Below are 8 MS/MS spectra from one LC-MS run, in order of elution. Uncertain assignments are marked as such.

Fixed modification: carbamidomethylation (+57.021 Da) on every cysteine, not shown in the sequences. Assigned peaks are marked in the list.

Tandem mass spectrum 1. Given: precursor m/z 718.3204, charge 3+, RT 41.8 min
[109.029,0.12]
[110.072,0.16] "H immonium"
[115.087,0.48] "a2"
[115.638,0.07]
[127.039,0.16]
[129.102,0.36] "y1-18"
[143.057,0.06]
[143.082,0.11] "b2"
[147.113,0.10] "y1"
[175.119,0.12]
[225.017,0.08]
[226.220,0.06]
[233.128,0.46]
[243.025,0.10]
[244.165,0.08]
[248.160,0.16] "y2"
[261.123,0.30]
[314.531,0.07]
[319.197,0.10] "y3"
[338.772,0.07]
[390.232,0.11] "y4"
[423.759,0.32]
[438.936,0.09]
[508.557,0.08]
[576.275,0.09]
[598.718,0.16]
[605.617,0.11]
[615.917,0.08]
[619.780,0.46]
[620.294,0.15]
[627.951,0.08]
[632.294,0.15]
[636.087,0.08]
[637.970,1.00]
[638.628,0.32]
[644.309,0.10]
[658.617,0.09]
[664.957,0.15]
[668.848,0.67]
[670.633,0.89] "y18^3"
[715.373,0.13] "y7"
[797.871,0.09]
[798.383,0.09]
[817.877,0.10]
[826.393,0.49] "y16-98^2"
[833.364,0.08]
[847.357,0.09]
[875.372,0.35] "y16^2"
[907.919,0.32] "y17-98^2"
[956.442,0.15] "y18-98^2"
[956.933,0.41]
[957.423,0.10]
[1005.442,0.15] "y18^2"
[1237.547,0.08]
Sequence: AAPYGHS(ph)RSSEDVSTHAATK at M+1 - outside chance, 30%; AAPYGHSRS(ph)SEDVSTHAATK at M+1 - outside chance, 30%; AAPYGHSRSS(ph)EDVSTHAATK at M+1 - outside chance, 30%
These differ only in where the modification sits.
From protein: SH2B adapter protein 2 (SH2B2, O14492)

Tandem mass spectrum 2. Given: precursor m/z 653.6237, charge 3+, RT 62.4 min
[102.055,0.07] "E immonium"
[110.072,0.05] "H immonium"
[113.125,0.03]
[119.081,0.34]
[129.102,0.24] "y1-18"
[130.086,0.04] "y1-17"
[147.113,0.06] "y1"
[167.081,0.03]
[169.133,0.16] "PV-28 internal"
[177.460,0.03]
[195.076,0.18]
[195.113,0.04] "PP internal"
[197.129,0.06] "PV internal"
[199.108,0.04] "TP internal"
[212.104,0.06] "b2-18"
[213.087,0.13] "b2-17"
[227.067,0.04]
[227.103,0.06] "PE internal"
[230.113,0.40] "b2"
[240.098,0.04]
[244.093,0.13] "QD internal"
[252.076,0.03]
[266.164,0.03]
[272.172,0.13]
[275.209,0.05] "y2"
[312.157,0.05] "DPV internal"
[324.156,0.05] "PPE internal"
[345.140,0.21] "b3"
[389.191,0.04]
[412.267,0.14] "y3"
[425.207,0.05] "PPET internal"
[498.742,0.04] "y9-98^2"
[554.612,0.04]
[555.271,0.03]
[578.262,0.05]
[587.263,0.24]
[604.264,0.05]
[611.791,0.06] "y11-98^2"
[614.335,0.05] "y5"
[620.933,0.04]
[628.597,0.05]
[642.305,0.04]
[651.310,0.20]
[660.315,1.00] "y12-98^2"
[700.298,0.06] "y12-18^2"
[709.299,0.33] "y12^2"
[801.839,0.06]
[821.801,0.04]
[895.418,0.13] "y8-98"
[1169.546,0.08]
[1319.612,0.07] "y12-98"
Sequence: TQDPVPPETPS(ph)DSDHKK at M+1 - favoured, 65%; TQDPVPPET(ph)PSDSDHKK at M+1 - outside chance, 25%; TQDPVPPETPSDS(ph)DHKK at M+1 - outside chance, 5%
These differ only in where the modification sits.
From protein: Mediator of RNA polymerase II transcription subunit 19 (MED19, A0JLT2)

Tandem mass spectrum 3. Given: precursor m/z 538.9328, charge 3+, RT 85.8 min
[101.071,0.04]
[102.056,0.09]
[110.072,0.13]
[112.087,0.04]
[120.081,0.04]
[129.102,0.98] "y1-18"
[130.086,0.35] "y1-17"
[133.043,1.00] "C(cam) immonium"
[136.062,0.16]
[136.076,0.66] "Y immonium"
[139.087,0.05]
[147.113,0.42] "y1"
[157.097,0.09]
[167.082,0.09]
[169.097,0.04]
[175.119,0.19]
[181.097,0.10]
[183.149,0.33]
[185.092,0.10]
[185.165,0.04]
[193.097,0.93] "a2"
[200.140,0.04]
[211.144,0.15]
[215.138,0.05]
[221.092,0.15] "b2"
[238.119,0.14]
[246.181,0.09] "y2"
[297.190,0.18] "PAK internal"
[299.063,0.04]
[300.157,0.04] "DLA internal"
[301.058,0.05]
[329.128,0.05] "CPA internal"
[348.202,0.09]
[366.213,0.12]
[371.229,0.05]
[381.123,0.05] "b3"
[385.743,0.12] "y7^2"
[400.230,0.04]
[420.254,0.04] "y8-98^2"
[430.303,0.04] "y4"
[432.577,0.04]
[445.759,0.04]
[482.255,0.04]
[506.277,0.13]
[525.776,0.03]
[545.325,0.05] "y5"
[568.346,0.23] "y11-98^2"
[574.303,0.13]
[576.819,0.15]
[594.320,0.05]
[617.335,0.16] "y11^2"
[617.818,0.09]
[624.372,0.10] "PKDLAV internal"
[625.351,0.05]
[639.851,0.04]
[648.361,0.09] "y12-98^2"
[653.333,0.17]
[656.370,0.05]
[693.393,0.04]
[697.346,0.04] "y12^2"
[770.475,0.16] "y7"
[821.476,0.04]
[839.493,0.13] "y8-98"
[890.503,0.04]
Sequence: GYCPAKS(ph)PKDLAVK at M+1 - secure, 99%
From protein: AF4/FMR2 family member 1 (AFF1, P51825)
Order not shown by the fragments: G1-Y2, P4-S7, P8-K9, L11-A12

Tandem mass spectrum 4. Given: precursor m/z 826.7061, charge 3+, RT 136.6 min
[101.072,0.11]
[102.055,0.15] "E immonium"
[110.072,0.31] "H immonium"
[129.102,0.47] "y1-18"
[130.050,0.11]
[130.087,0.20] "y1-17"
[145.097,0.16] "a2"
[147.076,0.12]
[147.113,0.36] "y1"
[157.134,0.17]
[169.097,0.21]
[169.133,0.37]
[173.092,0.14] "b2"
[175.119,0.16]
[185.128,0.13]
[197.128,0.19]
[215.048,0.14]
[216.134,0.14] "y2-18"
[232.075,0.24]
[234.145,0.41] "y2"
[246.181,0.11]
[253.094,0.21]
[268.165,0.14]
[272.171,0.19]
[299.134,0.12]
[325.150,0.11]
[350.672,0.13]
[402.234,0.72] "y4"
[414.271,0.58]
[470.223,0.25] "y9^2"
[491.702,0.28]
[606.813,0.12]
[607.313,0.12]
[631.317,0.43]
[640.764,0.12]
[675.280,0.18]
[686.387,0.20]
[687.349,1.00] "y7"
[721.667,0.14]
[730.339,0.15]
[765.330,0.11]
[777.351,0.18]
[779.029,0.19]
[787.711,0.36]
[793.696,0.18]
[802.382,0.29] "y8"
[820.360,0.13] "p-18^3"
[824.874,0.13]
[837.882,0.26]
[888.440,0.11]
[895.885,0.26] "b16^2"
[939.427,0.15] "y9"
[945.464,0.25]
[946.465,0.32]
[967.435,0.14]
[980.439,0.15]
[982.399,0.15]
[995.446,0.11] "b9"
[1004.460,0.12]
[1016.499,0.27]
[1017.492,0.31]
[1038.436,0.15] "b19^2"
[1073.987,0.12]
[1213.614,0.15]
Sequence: TATS(ph)PKETVEEGVEHDPGMPASK at M+1 - favoured, 75%; TAT(ph)SPKETVEEGVEHDPGMPASK at M+1 - outside chance, 10%
These differ only in where the modification sits.
From protein: Histone-lysine N-methyltransferase, H3 lysine-36 specific (NSD1, Q96L73)

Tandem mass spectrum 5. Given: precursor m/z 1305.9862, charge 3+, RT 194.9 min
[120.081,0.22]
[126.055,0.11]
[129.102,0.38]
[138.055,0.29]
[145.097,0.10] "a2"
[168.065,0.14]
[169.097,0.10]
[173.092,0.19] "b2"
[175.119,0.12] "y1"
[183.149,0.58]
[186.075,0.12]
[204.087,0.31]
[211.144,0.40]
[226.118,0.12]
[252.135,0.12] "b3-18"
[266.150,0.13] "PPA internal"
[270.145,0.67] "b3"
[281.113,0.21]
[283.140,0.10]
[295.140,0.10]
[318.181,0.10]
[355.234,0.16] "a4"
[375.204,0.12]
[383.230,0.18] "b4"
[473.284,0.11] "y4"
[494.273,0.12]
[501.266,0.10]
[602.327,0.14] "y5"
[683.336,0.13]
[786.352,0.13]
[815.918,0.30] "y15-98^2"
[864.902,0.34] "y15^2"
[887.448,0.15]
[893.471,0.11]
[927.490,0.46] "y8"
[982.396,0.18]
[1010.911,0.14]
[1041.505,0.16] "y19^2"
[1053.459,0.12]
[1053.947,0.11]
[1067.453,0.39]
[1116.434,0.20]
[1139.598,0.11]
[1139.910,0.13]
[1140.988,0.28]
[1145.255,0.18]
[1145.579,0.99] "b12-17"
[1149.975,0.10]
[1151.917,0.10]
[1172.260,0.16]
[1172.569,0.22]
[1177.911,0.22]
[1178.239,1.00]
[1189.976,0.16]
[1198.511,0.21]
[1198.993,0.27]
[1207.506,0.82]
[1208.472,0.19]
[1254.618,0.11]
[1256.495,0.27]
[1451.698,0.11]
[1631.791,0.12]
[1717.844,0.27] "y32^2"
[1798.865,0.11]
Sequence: TAPLPPASQTTPLQMALNGKPAPPPQSQS(ph)PEVEQLGR at M+2 - uncertain, 50%; TAPLPPASQTTPLQMALN(deam)GKPAPPPQS(ph)QSPEVEQLGR at M+1 - outside chance, 30%; TAPLPPASQTTPLQMALNGKPAPPPQS(ph)QSPEVEQLGR at M+2 - outside chance, 10%
From protein: Nuclear pore complex protein Nup98-Nup96 (NUP98, P52948)

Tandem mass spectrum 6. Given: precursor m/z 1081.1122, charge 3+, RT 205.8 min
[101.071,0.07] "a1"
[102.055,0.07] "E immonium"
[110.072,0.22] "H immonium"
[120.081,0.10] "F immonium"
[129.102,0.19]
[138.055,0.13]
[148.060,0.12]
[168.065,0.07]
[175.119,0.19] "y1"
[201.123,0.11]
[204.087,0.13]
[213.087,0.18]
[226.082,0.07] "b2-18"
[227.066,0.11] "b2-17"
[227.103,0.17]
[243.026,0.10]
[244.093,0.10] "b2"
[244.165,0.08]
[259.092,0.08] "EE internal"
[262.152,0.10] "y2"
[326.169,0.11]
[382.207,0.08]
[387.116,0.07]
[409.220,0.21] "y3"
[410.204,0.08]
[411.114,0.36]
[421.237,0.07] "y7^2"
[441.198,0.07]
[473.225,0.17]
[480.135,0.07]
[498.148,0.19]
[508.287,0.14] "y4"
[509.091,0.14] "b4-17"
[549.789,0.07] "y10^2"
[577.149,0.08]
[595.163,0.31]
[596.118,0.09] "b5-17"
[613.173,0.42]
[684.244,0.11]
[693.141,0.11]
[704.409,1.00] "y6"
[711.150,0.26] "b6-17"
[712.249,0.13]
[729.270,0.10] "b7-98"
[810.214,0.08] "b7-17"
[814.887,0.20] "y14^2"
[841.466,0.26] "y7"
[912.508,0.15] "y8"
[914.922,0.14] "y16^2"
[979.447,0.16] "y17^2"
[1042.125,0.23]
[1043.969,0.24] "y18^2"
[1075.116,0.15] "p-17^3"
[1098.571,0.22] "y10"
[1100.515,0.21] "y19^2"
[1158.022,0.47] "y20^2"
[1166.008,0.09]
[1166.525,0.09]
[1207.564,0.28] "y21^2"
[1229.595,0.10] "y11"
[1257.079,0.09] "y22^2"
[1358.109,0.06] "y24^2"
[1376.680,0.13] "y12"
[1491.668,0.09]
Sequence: QDS(ph)DSDVVDIEEAEHDFMGEAHPVVFSR at M+1 - probable, 85%; QDSDS(ph)DVVDIEEAEHDFMGEAHPVVFSR at M+1 - outside chance, 5%
These differ only in where the modification sits.
From protein: Calmodulin-regulated spectrin-associated protein 1 (CAMSAP1, Q5T5Y3)
Order not shown by the fragments: Q1-D2, S3-D4, S5-D6, A13-E14, H15-D16, G19-E20, P23-V24

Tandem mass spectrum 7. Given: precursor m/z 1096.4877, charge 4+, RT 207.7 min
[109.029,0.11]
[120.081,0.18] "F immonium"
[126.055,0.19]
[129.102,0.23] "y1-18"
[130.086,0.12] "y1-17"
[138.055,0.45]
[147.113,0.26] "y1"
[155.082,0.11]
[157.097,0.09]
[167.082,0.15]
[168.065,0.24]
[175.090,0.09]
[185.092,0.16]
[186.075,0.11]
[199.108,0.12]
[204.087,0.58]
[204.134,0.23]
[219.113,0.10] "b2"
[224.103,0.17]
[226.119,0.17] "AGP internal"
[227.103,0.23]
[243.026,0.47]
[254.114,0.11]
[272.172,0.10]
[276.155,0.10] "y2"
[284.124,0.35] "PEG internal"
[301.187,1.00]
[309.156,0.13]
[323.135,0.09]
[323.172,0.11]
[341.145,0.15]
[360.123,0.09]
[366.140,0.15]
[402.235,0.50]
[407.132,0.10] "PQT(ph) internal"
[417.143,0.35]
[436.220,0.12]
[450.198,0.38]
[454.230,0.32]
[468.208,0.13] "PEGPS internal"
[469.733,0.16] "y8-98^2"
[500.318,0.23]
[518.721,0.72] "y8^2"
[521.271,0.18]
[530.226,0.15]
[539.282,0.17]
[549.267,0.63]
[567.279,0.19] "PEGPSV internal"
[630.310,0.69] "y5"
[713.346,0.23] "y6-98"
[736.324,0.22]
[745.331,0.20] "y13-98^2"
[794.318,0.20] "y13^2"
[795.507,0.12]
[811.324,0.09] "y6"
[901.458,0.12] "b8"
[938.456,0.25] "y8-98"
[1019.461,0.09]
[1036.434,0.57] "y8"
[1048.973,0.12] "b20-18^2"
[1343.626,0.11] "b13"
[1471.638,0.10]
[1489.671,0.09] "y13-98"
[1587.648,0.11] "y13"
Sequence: FATSLPHFPGCAGPTEDELSLPEGPSVPS(ph)SSLPQT(ph)PEQEK at M+2 - outside chance, 25%; FATSLPHFPGCAGPTEDELSLPEGPSVPSS(ph)SLPQT(ph)PEQEK at M+2 - outside chance, 20%; FATSLPHFPGCAGPTEDELSLPEGPSVPSSS(ph)LPQT(ph)PEQEK at M+2 - outside chance, 10%; other - uncertain, 45%
These differ only in where the modification sits.

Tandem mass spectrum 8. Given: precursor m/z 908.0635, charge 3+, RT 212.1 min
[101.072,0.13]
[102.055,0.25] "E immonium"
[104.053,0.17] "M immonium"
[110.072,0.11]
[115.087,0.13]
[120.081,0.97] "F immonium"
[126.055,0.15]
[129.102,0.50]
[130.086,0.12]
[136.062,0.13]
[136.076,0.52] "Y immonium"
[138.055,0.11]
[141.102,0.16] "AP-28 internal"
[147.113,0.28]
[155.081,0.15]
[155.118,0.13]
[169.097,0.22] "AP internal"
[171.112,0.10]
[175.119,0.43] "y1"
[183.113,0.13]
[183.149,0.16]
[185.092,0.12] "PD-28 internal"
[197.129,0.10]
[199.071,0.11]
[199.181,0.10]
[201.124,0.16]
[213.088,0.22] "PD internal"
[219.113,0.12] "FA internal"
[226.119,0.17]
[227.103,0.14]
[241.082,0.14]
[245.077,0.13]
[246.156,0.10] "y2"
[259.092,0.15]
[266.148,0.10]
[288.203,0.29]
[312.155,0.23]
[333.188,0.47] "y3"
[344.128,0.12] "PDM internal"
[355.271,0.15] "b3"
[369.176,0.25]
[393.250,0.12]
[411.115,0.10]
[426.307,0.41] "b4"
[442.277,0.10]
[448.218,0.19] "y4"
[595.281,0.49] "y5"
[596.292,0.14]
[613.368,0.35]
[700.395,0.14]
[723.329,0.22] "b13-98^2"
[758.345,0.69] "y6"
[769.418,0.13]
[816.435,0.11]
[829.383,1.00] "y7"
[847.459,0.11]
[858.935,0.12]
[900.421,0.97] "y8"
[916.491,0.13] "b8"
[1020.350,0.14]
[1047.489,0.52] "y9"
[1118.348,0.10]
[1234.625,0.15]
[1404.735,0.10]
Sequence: KLLAPDMFTES(ph)DDMFAAYFDSAR at M+1 - uncertain, 60%; KLLAPDMFT(ph)ESDDMFAAYFDSAR at M+1 - outside chance, 35%
These differ only in where the modification sits.
From protein: Serine/threonine-protein kinase PRP4 homolog (PRP4K, Q13523)

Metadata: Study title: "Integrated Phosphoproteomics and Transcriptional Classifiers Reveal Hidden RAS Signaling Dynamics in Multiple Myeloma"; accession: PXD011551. Source species: Homo sapiens. Sample details: health: multiple myeloma; strain: AMO-1; extract: phosphopeptide enrichment (Fe3+-IMAC). The protease here was trypsin. Mass spectrometer Q Exactive Plus, fragmentation HCD.